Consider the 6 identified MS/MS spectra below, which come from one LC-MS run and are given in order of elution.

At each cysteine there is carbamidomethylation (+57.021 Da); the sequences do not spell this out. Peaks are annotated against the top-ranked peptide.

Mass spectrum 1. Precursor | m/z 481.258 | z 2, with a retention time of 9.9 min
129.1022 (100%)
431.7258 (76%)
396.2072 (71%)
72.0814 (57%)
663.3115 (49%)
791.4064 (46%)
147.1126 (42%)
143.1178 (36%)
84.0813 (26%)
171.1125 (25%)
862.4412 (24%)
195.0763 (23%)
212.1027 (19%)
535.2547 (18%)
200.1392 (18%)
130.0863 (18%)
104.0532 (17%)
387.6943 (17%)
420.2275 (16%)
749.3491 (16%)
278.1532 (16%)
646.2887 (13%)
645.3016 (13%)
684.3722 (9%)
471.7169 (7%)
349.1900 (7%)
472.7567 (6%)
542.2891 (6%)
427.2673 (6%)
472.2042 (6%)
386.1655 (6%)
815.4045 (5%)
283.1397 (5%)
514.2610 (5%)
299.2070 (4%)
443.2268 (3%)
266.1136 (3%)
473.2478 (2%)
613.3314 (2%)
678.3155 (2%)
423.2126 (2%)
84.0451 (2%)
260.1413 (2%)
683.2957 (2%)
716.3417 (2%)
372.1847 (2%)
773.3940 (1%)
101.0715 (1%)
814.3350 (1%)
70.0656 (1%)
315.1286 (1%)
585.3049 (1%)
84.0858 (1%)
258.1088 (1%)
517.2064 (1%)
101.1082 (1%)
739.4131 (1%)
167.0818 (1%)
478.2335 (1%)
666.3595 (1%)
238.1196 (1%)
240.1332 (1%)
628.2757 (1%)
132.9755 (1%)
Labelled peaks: V immonium 72.08, Q-NH3 immonium 84.05, K-NH3 immonium 84.08, Q immonium 101.07, K immonium 101.11, M immonium 104.05, y(1)-H2O 129.10, y(1)-NH3 130.09, a(2) 143.12, y(1) 147.11, b(2) 171.11, int(AK) 200.14, int(DAA) 258.11, y(2)-H2O 260.14, y(2) 278.15, b(3) 299.21, int(QDA) 315.13, y(3) 349.19, int(KQD) 372.18, int(QDAA) 386.17, y(7)-NH3++ 387.69, y(7)++ 396.21, y(4) 420.23, y(8)-NH3++ 423.21, b(4) 427.27, y(8)++ 431.73, int(AKQD) 443.23, y(5) 535.25, b(5) 542.29, b(6) 613.33, y(6)-H2O 645.30, y(6)-NH3 646.29, y(6) 663.31, b(7)-H2O 666.36, b(7) 684.37, y(7)-H2O 773.39, y(7) 791.41, b(8) 815.40, y(8) 862.44
Interpretation: VAKQDAAMK (confidence 90%)
Molecular formula: C40H72N12O13S | Explained intensity: 87% | Bonds covered: 8 of 8 | From protein: Double-stranded RNA-specific adenosine deaminase (ADAR, P55265) | Precursor neutral mass: 960.501 Da | Residues whose order the peaks leave open: none

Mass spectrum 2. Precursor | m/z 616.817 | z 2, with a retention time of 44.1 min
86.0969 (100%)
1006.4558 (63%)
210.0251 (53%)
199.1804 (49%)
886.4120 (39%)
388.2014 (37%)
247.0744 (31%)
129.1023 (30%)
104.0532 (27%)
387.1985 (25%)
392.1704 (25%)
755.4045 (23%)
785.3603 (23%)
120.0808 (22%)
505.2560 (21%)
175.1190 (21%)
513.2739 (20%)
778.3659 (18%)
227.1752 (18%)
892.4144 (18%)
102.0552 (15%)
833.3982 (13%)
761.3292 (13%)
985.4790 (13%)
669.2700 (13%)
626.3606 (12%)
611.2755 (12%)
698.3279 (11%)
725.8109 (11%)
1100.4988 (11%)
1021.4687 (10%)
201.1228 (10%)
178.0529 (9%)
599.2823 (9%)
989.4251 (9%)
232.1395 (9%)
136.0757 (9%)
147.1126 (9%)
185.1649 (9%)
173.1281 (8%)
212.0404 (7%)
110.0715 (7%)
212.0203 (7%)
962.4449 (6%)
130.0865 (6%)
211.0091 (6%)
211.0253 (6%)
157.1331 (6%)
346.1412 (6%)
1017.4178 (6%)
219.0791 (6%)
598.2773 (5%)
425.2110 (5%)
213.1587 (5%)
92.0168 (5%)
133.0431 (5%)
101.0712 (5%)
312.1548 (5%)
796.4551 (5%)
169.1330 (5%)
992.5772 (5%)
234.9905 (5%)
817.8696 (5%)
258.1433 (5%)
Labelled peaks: L/I immonium 86.10, C(cam) immonium 133.04, y(1) 175.12, a(2) 199.18, b(2) 227.18, y(2) 232.14, y(3) 392.17, y(4) 505.26, y(6) 778.37, y(7) 892.41, y(8)-NH3 989.43, y(8) 1006.46
Interpretation: LINNCLICGR (confidence 99%)
Molecular formula: C50H89N17O15S2 | Explained intensity: 35% | Bonds covered: 7 of 9 | From protein: Activating signal cointegrator 1 (TRIP4, Q15650) | Precursor neutral mass: 1231.619 Da | Residues whose order the peaks leave open: C5-L6
Probable second peptide in the scan: MDVTSCISYR, charge 2, m/z 616.28; its peaks: b(2) 247.07, b(3) 346.14, y(3) 425.21, y(5) 698.33, y(6) 785.36, y(7) 886.41, y(8) 985.48, y(9) 1100.50

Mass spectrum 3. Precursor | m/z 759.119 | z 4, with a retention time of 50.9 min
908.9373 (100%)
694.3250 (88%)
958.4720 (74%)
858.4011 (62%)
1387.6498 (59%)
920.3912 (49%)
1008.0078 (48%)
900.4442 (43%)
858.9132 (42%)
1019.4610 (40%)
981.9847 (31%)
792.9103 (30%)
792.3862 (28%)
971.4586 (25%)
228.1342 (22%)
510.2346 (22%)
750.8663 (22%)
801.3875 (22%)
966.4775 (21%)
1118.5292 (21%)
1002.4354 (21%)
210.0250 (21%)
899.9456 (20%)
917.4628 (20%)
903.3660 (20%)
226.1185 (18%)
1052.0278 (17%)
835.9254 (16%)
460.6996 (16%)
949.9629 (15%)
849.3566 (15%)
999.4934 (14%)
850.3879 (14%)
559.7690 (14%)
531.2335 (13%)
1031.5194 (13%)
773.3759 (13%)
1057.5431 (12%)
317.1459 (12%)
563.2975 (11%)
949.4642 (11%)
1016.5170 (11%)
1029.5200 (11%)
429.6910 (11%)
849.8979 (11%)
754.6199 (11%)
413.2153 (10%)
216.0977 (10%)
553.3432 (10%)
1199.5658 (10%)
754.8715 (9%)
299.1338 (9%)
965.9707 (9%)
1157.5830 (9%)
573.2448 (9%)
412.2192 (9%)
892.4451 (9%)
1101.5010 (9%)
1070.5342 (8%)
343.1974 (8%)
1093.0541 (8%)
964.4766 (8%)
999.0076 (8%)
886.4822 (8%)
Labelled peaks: int(TN) 216.10, int(PQ) 226.12, b(2) 228.13, int(TNT-H2O) 299.13, int(TNT) 317.15, b(4) 413.22, y(4) 531.23, b(5) 573.24, y(11)++ 694.33, y(12)++ 750.87, parent-H2O++++ 754.62, parent-NH3++++ 754.87, y(13)-H2O++ 792.39, y(13)++ 801.39, b(7) 849.36, y(14)-NH3++ 849.90, y(7)-H2O 900.44, b(8)-NH3 903.37, y(15)++ 908.94, b(8) 920.39, y(16)-H2O++ 949.46, y(16)-NH3++ 949.96, y(16)++ 958.47, y(17)-H2O++ 999.01, y(17)-NH3++ 999.49, b(9)-NH3 1002.44, y(17)++ 1008.01, b(9) 1019.46, y(18)++ 1057.54, y(19)++ 1093.05, b(10)-NH3 1101.50, b(10) 1118.53, y(20)++ 1157.58, y(11) 1387.65
Interpretation: INNACFEAVVVTNTIPQEDKMKHCSK (confidence 99%)
Molecular formula: C128H209N37O42S3 | Explained intensity: 63% | Bonds covered: 13 of 25 | From protein: Ribose-phosphate pyrophosphokinase 1 (PRPS1, P60891) | Precursor neutral mass: 3032.447 Da | Residues whose order the peaks leave open: I1-N2, N3-A4, T12-N13, P16-K22, H23-K26

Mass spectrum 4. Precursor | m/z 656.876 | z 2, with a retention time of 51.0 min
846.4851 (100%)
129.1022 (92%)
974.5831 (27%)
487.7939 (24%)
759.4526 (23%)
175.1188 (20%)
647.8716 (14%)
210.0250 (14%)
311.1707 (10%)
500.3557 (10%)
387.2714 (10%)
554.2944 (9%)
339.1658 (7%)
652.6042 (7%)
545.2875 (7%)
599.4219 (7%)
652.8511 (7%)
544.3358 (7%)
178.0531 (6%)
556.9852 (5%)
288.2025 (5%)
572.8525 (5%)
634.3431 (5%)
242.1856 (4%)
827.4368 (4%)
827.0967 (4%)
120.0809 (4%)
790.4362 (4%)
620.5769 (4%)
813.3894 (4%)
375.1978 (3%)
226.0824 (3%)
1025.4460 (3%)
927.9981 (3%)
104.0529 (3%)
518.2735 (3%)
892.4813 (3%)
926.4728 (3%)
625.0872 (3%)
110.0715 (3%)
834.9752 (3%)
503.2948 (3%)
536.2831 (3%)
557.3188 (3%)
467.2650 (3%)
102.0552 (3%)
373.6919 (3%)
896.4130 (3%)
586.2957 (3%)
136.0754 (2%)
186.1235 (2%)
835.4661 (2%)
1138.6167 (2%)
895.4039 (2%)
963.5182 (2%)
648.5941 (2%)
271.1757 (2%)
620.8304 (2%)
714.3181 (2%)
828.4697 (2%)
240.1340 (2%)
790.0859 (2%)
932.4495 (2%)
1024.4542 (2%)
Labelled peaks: y(1) 175.12, y(2)-NH3 271.18, y(2) 288.20, b(4)-H2O 311.17, y(3) 387.27, y(4) 500.36, b(6)-H2O 536.28, b(6) 554.29, y(5) 599.42, parent-H2O++ 647.87, b(7) 714.32, y(6) 759.45, b(8) 813.39, b(9) 926.47, b(11) 1138.62
Interpretation: ASGLQPCVIVIR (confidence 98%)
Molecular formula: C57H101N17O16S | Explained intensity: 23% | Bonds covered: 6 of 11 | From protein: Zinc finger RNA-binding protein 2 (ZFR2, Q9UPR6) | Precursor neutral mass: 1311.737 Da | Residues whose order the peaks leave open: A1-P6

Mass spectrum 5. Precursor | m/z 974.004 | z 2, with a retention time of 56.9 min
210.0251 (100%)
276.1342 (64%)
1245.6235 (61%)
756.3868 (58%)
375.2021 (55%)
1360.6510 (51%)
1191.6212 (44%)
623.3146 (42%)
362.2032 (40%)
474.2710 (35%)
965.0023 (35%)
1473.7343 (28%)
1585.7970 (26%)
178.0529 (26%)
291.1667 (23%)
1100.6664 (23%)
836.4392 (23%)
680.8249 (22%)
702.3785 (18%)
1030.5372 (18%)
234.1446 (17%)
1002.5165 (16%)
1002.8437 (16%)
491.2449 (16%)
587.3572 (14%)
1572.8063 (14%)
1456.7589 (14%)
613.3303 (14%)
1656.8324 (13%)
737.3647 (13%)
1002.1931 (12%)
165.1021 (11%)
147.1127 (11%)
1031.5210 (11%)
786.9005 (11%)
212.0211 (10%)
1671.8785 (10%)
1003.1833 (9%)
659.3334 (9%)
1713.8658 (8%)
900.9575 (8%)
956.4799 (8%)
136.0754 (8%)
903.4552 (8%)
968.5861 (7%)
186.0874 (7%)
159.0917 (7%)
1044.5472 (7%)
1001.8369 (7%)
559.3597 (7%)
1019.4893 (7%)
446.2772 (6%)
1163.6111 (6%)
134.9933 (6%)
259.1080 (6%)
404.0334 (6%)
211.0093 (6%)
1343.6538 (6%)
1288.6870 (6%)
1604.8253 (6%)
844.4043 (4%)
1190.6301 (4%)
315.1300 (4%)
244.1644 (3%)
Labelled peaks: y(1) 147.11, y(2) 234.14, b(2)-NH3 259.11, b(2) 276.13, y(3) 291.17, y(4) 362.20, b(3) 375.20, a(4) 446.28, b(4) 474.27, y(5) 491.24, a(5) 559.36, b(5) 587.36, y(12)++ 623.31, y(7) 659.33, y(8) 756.39, y(9) 903.46, parent-NH3++ 965.00, b(10) 1190.63, y(12) 1245.62
Interpretation: FQVVINGREFPPAEAGSK isolated at M+1 (confidence 90%)
Molecular formula: C88H136N24O26 | Explained intensity: 43% | Bonds covered: 13 of 17 | Precursor neutral mass: 1945.993 Da (M+1 peak) | Residues whose order the peaks leave open: F1-Q2, G7-E9, P12-A13

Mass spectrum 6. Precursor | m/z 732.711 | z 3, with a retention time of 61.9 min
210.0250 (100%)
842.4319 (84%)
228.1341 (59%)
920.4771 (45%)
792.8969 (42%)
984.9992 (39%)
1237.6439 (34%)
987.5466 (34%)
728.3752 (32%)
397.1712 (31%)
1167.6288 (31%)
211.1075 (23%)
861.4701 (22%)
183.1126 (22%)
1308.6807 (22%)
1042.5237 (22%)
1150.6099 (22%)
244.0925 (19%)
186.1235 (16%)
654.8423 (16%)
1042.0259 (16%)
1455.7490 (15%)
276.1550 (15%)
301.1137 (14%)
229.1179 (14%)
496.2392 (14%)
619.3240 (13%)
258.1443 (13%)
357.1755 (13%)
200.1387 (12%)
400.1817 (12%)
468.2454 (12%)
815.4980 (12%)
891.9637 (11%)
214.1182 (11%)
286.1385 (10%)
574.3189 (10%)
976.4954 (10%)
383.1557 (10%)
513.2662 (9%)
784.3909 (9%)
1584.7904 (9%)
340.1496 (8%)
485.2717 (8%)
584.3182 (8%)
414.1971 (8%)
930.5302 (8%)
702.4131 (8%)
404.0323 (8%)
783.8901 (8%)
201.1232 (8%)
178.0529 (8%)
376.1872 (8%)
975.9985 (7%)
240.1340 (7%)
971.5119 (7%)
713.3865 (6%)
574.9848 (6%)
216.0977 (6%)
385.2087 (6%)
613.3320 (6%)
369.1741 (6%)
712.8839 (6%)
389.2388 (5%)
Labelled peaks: a(2) 200.14, int(VE-CO) 201.12, b(2)-NH3 211.11, int(NE-CO) 216.10, b(2) 228.13, int(VE) 229.12, int(NE) 244.09, y(2)-H2O 258.14, y(2) 276.16, int(EGV) 286.14, int(NEG) 301.11, b(3)-NH3 340.15, b(3) 357.18, int(VEF) 376.19, int(EGVV) 385.21, y(3) 389.24, b(4)-NH3 397.17, int(NEGV) 400.18, b(4) 414.20, y(9)-H2O++ 485.27, b(5)-NH3 496.24, b(5) 513.27, y(5) 574.32, y(11)++ 619.32, y(12)++ 654.84, y(6) 702.41, y(13)++ 728.38, y(14)-H2O++ 783.89, y(14)-NH3++ 784.39, y(14)++ 792.90, y(7) 815.50, y(15)++ 842.43, y(16)++ 891.96, y(17)++ 920.48, y(8) 930.53, y(18)-H2O++ 976.00, y(18)-H2O++ 13C 976.50, y(18)++ 985.00, y(9) 987.55, y(19)++ 1042.03, y(19)++ 13C 1042.52, y(10) 1150.61, y(11) 1237.64, y(12) 1308.68, y(13) 1455.75, y(14) 1584.79
Interpretation: LNEGVVEFASYGDLKNAIEK (confidence 99%)
Molecular formula: C98H154N24O33 | Explained intensity: 74% | Bonds covered: 17 of 19 | From protein: Serine/arginine-rich splicing factor 5 (SRSF5, Q13243) | Precursor neutral mass: 2195.111 Da | Residues whose order the peaks leave open: N16-A17, E19-K20

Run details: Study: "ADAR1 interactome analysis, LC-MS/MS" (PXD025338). The sample was taken from Homo sapiens. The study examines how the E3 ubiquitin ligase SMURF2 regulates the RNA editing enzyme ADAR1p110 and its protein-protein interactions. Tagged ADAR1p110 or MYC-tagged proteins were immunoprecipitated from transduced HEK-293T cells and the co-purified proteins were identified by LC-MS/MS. Experimental condition: strain: HEK-293T; material: cells. The enzyme used for digestion was trypsin. Setup: Q Exactive, HCD.